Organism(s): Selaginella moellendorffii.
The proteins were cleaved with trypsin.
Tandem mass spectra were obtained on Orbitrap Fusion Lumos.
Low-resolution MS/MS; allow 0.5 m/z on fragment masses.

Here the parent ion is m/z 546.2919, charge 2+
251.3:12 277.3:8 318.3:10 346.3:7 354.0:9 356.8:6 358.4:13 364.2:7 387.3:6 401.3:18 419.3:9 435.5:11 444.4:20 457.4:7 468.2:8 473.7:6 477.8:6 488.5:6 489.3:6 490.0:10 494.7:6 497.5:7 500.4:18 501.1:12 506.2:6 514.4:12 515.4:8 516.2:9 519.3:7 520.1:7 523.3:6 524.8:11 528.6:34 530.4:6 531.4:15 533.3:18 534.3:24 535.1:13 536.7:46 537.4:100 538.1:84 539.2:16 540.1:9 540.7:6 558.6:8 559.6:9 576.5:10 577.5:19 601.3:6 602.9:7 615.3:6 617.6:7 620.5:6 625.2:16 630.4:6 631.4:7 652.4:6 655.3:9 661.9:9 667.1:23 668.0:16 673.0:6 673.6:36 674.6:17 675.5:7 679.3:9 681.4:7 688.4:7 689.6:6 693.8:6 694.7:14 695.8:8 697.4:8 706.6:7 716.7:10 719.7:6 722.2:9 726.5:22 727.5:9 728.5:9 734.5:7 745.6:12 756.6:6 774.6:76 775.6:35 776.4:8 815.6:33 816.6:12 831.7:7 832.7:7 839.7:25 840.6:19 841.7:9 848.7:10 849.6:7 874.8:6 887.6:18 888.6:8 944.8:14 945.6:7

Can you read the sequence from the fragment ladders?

Precursor m/z 546.2919, charge 2+, neutral mass 1090.569 Da.

y ladder from the C-terminus, baseline water + proton = 19.018:
y 358.4: +339.4 = an unread stretch
y 457.4: +99.0 = V
y 558.6: +101.2 = T
y 673.6: +115.0 = D
y 774.6: +101.0 = T
y 887.6: +113.0 = L/I
y 944.8: +57.2 = G
Taking the last y ion from MH+ leaves 146.8 = F

b series | from N-terminus | start H+ (1.007):
b 318.3: +317.3 = a mass that would fit M + W
b 419.3: +101.0 = T
b 534.3: +115.0 = D
b 734.5: +200.2 = a mass that would fit A + E, or C + P, or L/I + S, or T + V
b 945.6: +211.1 = a mass that would fit N + P
Difference between MH+ less water and the last b ion: 128.0 = K/Q

Result: FGLTDTV<gap 211.1>(K/Q), incomplete where a mass is shown. Any L could be I.

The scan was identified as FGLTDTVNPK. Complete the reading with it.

The gap of 211.1 is NP, calculated 211.096.
Whole peptide: calculated 1090.566 Da, measured 1090.569.

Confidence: almost certain
Interpreted peaks:
  537.4 precursor-H2O²⁺
  774.6 y7
  673.6 y6
  775.6 y7 M+1
  534.3 b5
  444.4 y8²⁺
  887.6 y8
  401.3 b4-H2O
  674.6 y6 M+1
  944.8 y9
  358.4 y3
  318.3 b3
  419.3 b4
  558.6 y5
  888.6 y8 M+1
  945.6 b9
  457.4 y4
  734.5 b7
  756.6 y7-H2O